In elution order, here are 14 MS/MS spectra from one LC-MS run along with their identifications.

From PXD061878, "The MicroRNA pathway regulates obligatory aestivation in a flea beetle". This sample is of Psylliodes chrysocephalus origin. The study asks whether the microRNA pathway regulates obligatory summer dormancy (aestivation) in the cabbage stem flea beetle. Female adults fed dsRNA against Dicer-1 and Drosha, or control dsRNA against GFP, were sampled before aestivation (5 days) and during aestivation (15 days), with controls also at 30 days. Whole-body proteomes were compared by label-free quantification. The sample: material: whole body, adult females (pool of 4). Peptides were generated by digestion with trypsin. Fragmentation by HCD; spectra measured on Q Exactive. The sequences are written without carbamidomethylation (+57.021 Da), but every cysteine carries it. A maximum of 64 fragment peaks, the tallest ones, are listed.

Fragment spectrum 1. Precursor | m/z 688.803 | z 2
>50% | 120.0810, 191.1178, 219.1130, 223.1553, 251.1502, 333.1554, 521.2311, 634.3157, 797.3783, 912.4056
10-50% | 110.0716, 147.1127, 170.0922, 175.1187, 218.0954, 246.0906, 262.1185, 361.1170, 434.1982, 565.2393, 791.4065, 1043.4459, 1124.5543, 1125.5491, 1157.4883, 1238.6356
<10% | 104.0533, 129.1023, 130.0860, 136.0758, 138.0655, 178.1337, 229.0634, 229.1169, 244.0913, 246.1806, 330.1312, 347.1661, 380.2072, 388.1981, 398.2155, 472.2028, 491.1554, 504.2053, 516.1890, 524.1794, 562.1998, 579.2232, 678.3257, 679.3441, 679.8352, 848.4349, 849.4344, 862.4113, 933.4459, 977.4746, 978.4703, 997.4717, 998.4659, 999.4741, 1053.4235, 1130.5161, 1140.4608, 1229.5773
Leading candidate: AFNMDYISSGDR with an M+1 precursor (confidence 99%)
Fragment annotation:
* 104.0533 = imm. M
* 120.0810 = imm. F
* 136.0758 = imm. Y
* 175.1187 = y1
* 191.1178 = a2
* 218.0954 = int NM-CO
* 219.1130 = b2
* 246.0906 = int NM
* 262.1185 = int FN
* 333.1554 = b3
* 347.1661 = y3
* 361.1170 = int NMD
* 434.1982 = y4
* 504.2053 = y5-NH3
* 521.2311 = y5
* 524.1794 = int NMDY
* 562.1998 = b5-NH3
* 579.2232 = b5
* 634.3157 = y6
* 797.3783 = y7
* 912.4056 = y8
* 1043.4459 = y9
* 1140.4608 = y10-NH3
* 1157.4883 = y10

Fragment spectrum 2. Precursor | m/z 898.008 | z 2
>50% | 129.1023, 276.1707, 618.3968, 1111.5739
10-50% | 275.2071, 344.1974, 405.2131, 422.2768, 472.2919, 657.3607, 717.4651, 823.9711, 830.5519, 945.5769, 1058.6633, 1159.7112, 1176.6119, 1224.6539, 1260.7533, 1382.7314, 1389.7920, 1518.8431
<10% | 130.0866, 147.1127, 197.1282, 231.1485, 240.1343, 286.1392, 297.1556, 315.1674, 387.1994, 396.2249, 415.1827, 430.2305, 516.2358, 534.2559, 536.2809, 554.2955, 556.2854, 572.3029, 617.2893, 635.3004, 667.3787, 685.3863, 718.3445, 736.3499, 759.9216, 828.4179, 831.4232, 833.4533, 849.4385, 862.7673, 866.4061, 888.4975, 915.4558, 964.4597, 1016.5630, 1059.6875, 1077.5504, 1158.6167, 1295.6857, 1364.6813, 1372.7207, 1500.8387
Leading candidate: FKEETTIDLVPVFKK with an M+1 precursor (confidence 99%)
Fragment annotation:
* 129.1023 = y1-H2O
* 130.0866 = y1-NH3
* 147.1127 = y1
* 197.1282 = int VP
* 275.2071 = y2
* 276.1707 = b2
* 344.1974 = int PVF
* 387.1994 = b3-H2O
* 405.2131 = b3
* 422.2768 = y3
* 472.2919 = int PVFK
* 534.2559 = b4
* 617.2893 = b5-H2O
* 618.3968 = y5
* 635.3004 = b5
* 717.4651 = y6
* 718.3445 = b6-H2O
* 736.3499 = b6
* 759.9216 = y13(2+)
* 823.9711 = y14(2+)
* 830.5519 = y7
* 831.4232 = b7-H2O
* 849.4385 = b7
* 888.4975 = precursor-H2O(2+)
* 945.5769 = y8
* 964.4597 = b8
* 1058.6633 = y9
* 1077.5504 = b9
* 1158.6167 = b10-H2O
* 1159.7112 = y10
* 1176.6119 = b10
* 1260.7533 = y11
* 1372.7207 = b12
* 1389.7920 = y12
* 1500.8387 = y13-H2O
* 1518.8431 = y13

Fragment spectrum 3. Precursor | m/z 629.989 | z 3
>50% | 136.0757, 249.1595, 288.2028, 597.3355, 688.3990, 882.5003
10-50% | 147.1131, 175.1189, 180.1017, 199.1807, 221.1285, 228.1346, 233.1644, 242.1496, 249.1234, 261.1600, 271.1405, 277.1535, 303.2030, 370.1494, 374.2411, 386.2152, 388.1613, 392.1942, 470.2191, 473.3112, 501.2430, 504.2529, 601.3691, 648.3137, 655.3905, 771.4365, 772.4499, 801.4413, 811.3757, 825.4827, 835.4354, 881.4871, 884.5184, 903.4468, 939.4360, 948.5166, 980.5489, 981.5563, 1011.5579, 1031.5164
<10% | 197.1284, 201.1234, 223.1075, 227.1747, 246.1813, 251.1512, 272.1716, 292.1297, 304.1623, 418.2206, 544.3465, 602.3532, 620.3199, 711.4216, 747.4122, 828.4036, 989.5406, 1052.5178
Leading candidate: SYHIFYQIM[Oxidation]SGAVAGVK with an M+1 precursor (confidence 99%)
Fragment annotation:
* 136.0757 = imm. Y
* 147.1131 = y1
* 223.1075 = a2
* 228.1346 = int GAV
* 242.1496 = int AVA
* 246.1813 = y2
* 303.2030 = y3
* 370.1494 = b3-H2O
* 374.2411 = y4
* 388.1613 = b3
* 418.2206 = y9(2+)
* 470.2191 = b7(2+)
* 473.3112 = y5
* 501.2430 = b4
* 544.3465 = y6
* 601.3691 = y7
* 620.3199 = y12(2+)
* 648.3137 = b5
* 688.3990 = y8
* 771.4365 = y9-CH4SO
* 811.3757 = b6
* 835.4354 = y9
* 884.5184 = y10-CH4SO
* 939.4360 = b7
* 948.5166 = y10
* 1052.5178 = b8

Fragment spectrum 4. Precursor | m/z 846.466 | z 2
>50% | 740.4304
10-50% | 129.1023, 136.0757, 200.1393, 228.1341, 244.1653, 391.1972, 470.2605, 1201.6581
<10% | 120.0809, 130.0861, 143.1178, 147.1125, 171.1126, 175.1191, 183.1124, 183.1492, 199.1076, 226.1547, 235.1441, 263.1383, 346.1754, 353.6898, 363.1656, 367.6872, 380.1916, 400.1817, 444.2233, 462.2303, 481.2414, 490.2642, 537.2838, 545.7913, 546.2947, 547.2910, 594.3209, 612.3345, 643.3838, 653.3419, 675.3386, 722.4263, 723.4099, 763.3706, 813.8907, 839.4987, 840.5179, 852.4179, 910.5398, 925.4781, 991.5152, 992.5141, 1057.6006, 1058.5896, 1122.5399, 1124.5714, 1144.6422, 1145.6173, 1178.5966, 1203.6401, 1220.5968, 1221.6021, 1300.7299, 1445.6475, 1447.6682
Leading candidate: NIYVGSFAVPPGQTLK with an M+1 precursor (confidence 99%)
Fragment annotation:
* 120.0809 = imm. F
* 129.1023 = y1-H2O
* 130.0861 = y1-NH3
* 136.0757 = imm. Y
* 143.1178 = int AV-CO
* 147.1125 = y1
* 171.1126 = int AV
* 200.1393 = a2
* 228.1341 = b2
* 235.1441 = int YV-CO
* 263.1383 = int YV
* 363.1656 = int GSFA
* 380.1916 = int PPGQ
* 391.1972 = b3
* 481.2414 = int PPGQT
* 490.2642 = b4
* 547.2910 = b5
* 594.3209 = int PPGQTL
* 643.3838 = y6
* 722.4263 = y7-H2O
* 723.4099 = y7-NH3
* 740.4304 = y7
* 763.3706 = b7-H2O
* 839.4987 = y8
* 852.4179 = b8
* 910.5398 = y9
* 1057.6006 = y10
* 1144.6422 = y11
* 1145.6173 = b11
* 1201.6581 = y12
* 1300.7299 = y13

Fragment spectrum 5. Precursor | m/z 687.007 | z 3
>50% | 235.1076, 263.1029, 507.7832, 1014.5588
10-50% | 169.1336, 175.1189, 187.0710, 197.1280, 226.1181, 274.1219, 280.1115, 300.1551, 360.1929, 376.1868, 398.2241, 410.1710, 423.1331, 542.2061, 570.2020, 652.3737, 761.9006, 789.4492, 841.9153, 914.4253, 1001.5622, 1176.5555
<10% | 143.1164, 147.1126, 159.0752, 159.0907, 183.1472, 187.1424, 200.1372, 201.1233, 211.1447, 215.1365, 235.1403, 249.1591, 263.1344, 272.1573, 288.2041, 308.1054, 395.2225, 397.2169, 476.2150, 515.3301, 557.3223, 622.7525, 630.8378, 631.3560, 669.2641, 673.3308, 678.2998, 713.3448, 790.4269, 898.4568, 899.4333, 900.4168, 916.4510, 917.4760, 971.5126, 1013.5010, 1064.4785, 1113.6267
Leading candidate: DFICFDFVPQHHNIIR with an M+1 precursor (confidence 99%)
Fragment annotation:
* 169.1336 = int VP-CO
* 175.1189 = y1
* 197.1280 = int VP
* 226.1181 = int PQ
* 235.1076 = a2
* 263.1029 = b2
* 274.1219 = int IC
* 280.1115 = int CF-CO
* 288.2041 = y2
* 308.1054 = int CF
* 376.1868 = b3
* 410.1710 = int FDF
* 423.1331 = int CFD
* 507.7832 = y8(2+)
* 515.3301 = y4
* 557.3223 = y9(2+)
* 570.2020 = int CFDF
* 761.9006 = y12(2+)
* 789.4492 = y6
* 841.9153 = y13(2+)
* 898.4568 = y14(2+)
* 1014.5588 = y8
* 1113.6267 = y9

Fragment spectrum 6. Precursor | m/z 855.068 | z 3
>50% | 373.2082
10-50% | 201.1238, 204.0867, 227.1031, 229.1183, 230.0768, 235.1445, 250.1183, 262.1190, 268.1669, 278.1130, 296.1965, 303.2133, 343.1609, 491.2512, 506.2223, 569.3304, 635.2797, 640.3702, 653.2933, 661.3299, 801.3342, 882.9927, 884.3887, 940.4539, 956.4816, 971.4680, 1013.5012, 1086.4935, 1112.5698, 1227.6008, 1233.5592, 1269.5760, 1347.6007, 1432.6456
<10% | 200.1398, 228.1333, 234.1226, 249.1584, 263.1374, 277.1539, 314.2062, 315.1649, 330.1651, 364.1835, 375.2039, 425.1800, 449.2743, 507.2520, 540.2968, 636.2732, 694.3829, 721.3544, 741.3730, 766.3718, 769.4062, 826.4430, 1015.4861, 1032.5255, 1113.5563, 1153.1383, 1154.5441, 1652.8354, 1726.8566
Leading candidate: NDLGESNATISLNFDSDEAPVPEK with an M+1 precursor (confidence 99%)
Fragment annotation:
* 230.0768 = b2
* 268.1669 = int APV
* 296.1965 = int ISL-H2O
* 314.2062 = int ISL
* 315.1649 = a3
* 343.1609 = b3
* 373.2082 = y3
* 375.2039 = int LNF
* 569.3304 = y5
* 640.3702 = y6
* 769.4062 = y7
* 801.3342 = b8
* 971.4680 = y9
* 1086.4935 = y10
* 1233.5592 = y11
* 1347.6007 = y12

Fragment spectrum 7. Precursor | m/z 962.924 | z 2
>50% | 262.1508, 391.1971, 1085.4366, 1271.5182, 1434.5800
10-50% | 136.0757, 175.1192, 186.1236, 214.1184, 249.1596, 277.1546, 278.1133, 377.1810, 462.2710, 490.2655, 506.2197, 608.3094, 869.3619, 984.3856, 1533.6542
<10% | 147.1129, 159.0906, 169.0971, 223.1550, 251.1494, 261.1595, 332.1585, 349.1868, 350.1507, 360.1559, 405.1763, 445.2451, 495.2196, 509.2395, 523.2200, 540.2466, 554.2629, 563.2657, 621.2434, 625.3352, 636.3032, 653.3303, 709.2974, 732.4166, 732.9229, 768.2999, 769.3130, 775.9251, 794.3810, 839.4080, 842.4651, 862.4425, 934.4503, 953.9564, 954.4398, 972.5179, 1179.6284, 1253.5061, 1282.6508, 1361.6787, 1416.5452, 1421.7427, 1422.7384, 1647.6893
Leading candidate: LYNVYWTDTFDEDSR with an M+1 precursor (confidence 99%)
Fragment annotation:
* 136.0757 = imm. Y
* 159.0906 = imm. W
* 175.1192 = y1
* 186.1236 = int NV-CO
* 214.1184 = int NV
* 249.1596 = a2
* 262.1508 = y2
* 277.1546 = b2
* 278.1133 = int YN
* 350.1507 = int YW
* 377.1810 = y3
* 391.1971 = b3
* 462.2710 = a4
* 490.2655 = b4
* 506.2197 = y4
* 540.2466 = int YNVY
* 621.2434 = y5
* 625.3352 = a5
* 636.3032 = b5-NH3
* 653.3303 = b5
* 839.4080 = b6
* 869.3619 = y7
* 984.3856 = y8
* 1085.4366 = y9
* 1253.5061 = y10-H2O
* 1271.5182 = y10
* 1434.5800 = y11
* 1533.6542 = y12
* 1647.6893 = y13

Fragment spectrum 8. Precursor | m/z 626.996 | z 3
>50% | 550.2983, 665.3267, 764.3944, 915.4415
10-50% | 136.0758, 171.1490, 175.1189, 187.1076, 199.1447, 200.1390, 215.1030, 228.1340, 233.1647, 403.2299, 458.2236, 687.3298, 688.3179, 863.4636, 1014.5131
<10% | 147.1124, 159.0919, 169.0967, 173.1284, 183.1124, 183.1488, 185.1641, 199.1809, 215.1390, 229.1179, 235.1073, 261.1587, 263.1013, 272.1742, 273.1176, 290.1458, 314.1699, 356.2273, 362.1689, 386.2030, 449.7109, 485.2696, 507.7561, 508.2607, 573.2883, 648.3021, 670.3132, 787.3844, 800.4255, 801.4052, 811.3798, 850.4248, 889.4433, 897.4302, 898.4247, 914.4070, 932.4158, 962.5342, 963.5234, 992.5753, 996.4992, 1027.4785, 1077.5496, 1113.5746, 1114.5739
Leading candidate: NLKESDIDVVVDFIDR with an M+2 precursor (confidence 99%)
Fragment annotation:
* 171.1490 = int VV-CO
* 175.1189 = y1
* 187.1076 = int DV-CO
* 199.1447 = int VV
* 200.1390 = a2
* 215.1030 = int DV
* 228.1340 = b2
* 229.1179 = int DI
* 233.1647 = int FI-CO
* 235.1073 = int DF-CO
* 261.1587 = int FI
* 263.1013 = int DF
* 273.1176 = y2-NH3
* 290.1458 = y2
* 314.1699 = int DVV
* 356.2273 = b3
* 362.1689 = int VDF
* 386.2030 = y3-NH3
* 403.2299 = y3
* 449.7109 = b8-NH3(2+)
* 458.2236 = b8(2+)
* 485.2696 = b4
* 507.7561 = b9(2+)
* 508.2607 = b9(2+) iso1
* 550.2983 = y4
* 648.3021 = y5-NH3
* 665.3267 = y5
* 670.3132 = b6-NH3
* 687.3298 = b6
* 764.3944 = y6
* 800.4255 = b7
* 863.4636 = y7
* 897.4302 = b8-H2O
* 898.4247 = b8-NH3
* 915.4415 = b8
* 962.5342 = y8
* 996.4992 = b9-H2O
* 1014.5131 = b9
* 1077.5496 = y9
* 1113.5746 = b10
* 1114.5739 = b10 iso1

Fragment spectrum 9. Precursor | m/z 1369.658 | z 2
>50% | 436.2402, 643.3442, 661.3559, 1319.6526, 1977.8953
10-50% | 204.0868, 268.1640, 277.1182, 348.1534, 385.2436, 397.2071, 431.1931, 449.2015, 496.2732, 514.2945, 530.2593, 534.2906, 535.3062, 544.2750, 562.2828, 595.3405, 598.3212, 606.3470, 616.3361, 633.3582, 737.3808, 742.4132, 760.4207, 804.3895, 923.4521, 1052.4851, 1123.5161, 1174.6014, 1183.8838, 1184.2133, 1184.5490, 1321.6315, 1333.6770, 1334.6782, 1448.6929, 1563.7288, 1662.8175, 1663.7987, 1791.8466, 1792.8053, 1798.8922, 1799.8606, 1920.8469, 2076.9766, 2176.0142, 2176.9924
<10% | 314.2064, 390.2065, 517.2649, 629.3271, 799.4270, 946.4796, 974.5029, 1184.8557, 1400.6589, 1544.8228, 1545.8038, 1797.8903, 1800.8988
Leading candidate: FEATLVVGEEVDEPVAEGEMAVSTTK with an M+1 precursor (confidence 99%)
Fragment annotation:
* 268.1640 = int PVA
* 277.1182 = b2
* 314.2064 = int TLV
* 348.1534 = b3
* 385.2436 = int ATLV
* 397.2071 = int EPVA
* 431.1931 = b4-H2O
* 436.2402 = y4
* 449.2015 = b4
* 534.2906 = a5
* 535.3062 = y5
* 544.2750 = b5-H2O
* 562.2828 = b5
* 606.3470 = y6
* 633.3582 = a6
* 643.3442 = b6-H2O
* 661.3559 = b6
* 737.3808 = y7
* 742.4132 = b7-H2O
* 760.4207 = b7
* 799.4270 = b8-H2O
* 923.4521 = y9
* 946.4796 = b9
* 1052.4851 = y10
* 1123.5161 = y11
* 1174.6014 = b11
* 1319.6526 = y13
* 1400.6589 = b13-H2O
* 1448.6929 = y14
* 1563.7288 = y15
* 1662.8175 = y16
* 1791.8466 = y17
* 1920.8469 = y18
* 1977.8953 = y19
* 2076.9766 = y20
* 2176.0142 = y21

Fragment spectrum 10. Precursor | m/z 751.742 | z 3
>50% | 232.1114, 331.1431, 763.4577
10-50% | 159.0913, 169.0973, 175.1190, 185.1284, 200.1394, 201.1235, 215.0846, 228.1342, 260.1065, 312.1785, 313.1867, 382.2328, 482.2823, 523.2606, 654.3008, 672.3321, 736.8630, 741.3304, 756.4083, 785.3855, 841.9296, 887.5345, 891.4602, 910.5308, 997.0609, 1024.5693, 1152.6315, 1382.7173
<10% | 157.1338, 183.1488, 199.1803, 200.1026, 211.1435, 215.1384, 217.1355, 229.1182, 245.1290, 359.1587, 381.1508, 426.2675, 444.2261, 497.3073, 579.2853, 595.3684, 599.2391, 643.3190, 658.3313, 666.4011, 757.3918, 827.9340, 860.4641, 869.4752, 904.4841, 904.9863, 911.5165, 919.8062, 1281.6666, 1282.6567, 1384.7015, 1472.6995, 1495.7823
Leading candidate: CVALAQLLTEQNFPAIGIHR with an M+2 precursor (confidence 98%)
Fragment annotation:
* 157.1338 = int AL-CO
* 169.0973 = int PA
* 175.1190 = y1
* 185.1284 = int AL
* 200.1026 = int AQ
* 215.1384 = int LT
* 217.1355 = int FP-CO
* 232.1114 = a2
* 245.1290 = int FP
* 260.1065 = b2
* 312.1785 = y2
* 313.1867 = int LAQ
* 331.1431 = b3
* 359.1587 = int TEQ
* 382.2328 = y7(2+)
* 444.2261 = b4
* 482.2823 = y4
* 595.3684 = y5
* 643.3190 = b6
* 666.4011 = y6
* 756.4083 = b7
* 763.4577 = y7
* 860.4641 = y15-NH3(2+)
* 904.4841 = y16(2+)
* 904.9863 = y16(2+) iso1
* 910.5308 = y8
* 1024.5693 = y9
* 1152.6315 = y10
* 1281.6666 = y11
* 1382.7173 = y12
* 1495.7823 = y13

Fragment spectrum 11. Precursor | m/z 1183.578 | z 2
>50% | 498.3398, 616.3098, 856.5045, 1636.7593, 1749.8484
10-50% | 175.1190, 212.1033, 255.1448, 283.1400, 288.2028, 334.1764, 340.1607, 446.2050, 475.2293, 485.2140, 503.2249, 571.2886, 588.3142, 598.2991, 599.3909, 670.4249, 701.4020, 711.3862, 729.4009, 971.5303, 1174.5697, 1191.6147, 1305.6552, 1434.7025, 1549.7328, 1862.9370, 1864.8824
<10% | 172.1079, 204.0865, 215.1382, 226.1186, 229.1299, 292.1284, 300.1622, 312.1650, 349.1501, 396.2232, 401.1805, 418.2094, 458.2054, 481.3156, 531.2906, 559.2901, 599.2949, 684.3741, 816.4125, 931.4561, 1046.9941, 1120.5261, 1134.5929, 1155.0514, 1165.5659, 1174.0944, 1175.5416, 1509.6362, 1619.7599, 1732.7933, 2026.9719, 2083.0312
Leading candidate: GPGAGYIISDENGYDWATPIIR with an M+1 precursor (confidence 99%)
Fragment annotation:
* 175.1190 = y1
* 212.1033 = b3
* 226.1186 = int PGA
* 255.1448 = a4
* 283.1400 = b4
* 288.2028 = y2
* 292.1284 = int AGY
* 312.1650 = a5
* 334.1764 = int GYI
* 340.1607 = b5
* 349.1501 = int GAGY
* 446.2050 = int PGAGY
* 475.2293 = a6
* 481.3156 = y4-NH3
* 485.2140 = b6-H2O
* 498.3398 = y4
* 503.2249 = b6
* 559.2901 = int PGAGYI
* 588.3142 = a7
* 598.2991 = b7-H2O
* 599.3909 = y5
* 616.3098 = b7
* 670.4249 = y6
* 701.4020 = a8
* 711.3862 = b8-H2O
* 729.4009 = b8
* 856.5045 = y7
* 931.4561 = b10
* 971.5303 = y8
* 1134.5929 = y9
* 1174.5697 = precursor-NH3(2+)
* 1191.6147 = y10
* 1305.6552 = y11
* 1434.7025 = y12
* 1509.6362 = b15
* 1549.7328 = y13
* 1636.7593 = y14
* 1749.8484 = y15
* 1862.9370 = y16
* 2083.0312 = y18

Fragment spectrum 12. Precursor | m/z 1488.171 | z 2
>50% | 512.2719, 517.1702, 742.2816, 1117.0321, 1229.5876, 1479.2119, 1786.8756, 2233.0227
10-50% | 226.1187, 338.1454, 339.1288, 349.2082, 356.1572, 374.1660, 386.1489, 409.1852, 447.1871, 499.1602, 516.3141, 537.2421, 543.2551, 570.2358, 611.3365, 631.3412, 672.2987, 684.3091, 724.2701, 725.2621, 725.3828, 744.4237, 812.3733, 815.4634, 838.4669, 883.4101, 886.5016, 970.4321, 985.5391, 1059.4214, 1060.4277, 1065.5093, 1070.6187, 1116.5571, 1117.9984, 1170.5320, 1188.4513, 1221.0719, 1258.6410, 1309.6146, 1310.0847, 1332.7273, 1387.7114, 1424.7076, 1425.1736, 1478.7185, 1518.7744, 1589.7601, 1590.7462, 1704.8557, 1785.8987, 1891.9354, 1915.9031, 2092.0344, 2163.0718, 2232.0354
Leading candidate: DGPSCPQPGYEPVSEDCLFLNVYTTK with an M+2 precursor (confidence 90%)
Fragment annotation:
* 339.1288 = b4-H2O
* 349.2082 = y3
* 386.1489 = int CPQ
* 447.1871 = int PGYE
* 499.1602 = b5-H2O
* 512.2719 = y4
* 517.1702 = b5
* 543.2551 = int PQPGY
* 570.2358 = int PSCPQ
* 611.3365 = y5
* 672.2987 = int PQPGYE
* 724.2701 = b7-H2O
* 725.2621 = b7-NH3
* 725.3828 = y6
* 742.2816 = b7
* 838.4669 = y7
* 985.5391 = y8
* 1059.4214 = b10
* 1060.4277 = b10 iso1
* 1188.4513 = b11
* 1258.6410 = y10
* 1589.7601 = y13
* 1785.8987 = y15
* 2232.0354 = y19
* 2233.0227 = y19 iso1

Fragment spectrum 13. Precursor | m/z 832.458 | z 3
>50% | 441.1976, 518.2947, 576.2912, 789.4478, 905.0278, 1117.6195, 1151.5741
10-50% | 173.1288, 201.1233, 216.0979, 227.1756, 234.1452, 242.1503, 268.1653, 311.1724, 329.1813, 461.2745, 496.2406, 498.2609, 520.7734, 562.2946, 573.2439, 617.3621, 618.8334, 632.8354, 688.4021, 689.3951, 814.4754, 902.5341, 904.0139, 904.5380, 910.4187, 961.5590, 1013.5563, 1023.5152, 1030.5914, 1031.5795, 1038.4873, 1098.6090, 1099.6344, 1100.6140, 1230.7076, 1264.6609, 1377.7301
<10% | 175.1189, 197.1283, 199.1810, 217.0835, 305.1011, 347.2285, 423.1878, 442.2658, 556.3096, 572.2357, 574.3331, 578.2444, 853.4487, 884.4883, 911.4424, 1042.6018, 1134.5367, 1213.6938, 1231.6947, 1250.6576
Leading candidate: LSDFDKGFLQILSQLTAVGNISK with an M+1 precursor (confidence 99%)
Fragment annotation:
* 173.1288 = a2
* 199.1810 = int IL-CO
* 201.1233 = b2
* 216.0979 = int SQ
* 227.1756 = int IL
* 234.1452 = y2
* 242.1503 = int LQ
* 311.1724 = int LSQ-H2O
* 329.1813 = int LSQ
* 347.2285 = y3
* 442.2658 = int QILS
* 461.2745 = y4
* 518.2947 = y5
* 576.2912 = b10(2+)
* 578.2444 = b5
* 617.3621 = y6
* 632.8354 = b11(2+)
* 688.4021 = y7
* 789.4478 = y8
* 902.5341 = y9
* 1013.5563 = y10-NH3
* 1023.5152 = b9
* 1030.5914 = y10
* 1117.6195 = y11
* 1134.5367 = b10-NH3
* 1151.5741 = b10
* 1213.6938 = y12-NH3
* 1230.7076 = y12
* 1264.6609 = b11
* 1377.7301 = b12

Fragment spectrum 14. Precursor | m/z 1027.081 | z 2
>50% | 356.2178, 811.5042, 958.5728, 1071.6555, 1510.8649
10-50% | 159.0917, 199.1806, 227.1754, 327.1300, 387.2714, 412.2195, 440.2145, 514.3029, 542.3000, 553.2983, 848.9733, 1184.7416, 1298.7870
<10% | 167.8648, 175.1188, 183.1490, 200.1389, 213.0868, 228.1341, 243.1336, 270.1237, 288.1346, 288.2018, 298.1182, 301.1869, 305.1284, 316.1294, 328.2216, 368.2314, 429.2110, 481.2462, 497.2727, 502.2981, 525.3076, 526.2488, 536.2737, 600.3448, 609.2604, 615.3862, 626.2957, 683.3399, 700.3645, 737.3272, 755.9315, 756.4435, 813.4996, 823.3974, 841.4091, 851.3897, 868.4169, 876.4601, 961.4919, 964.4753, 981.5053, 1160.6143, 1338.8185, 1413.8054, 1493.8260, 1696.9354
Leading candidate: LLEWPDNIIFPVLDVIR with an M+1 precursor (confidence 99%)
Fragment annotation:
* 159.0917 = imm. W
* 175.1188 = y1
* 199.1806 = a2
* 200.1389 = int NI-CO
* 213.0868 = int PD
* 227.1754 = b2
* 228.1341 = int NI
* 243.1336 = int LE
* 288.1346 = int EW-CO
* 288.2018 = y2
* 298.1182 = int EW-H2O
* 316.1294 = int EW
* 327.1300 = int PDN
* 328.2216 = a3
* 356.2178 = b3
* 387.2714 = y3
* 429.2110 = int LEW
* 440.2145 = int PDNI
* 502.2981 = y4
* 514.3029 = a4
* 542.3000 = b4
* 553.2983 = int PDNII
* 615.3862 = y5
* 700.3645 = int PDNIIF
* 755.9315 = y13(2+)
* 811.5042 = y7
* 848.9733 = y14(2+)
* 851.3897 = b7-NH3
* 868.4169 = b7
* 958.5728 = y8
* 964.4753 = b8-NH3
* 981.5053 = b8
* 1071.6555 = y9
* 1184.7416 = y10
* 1298.7870 = y11
* 1413.8054 = y12
* 1493.8260 = y13-NH3
* 1510.8649 = y13
* 1696.9354 = y14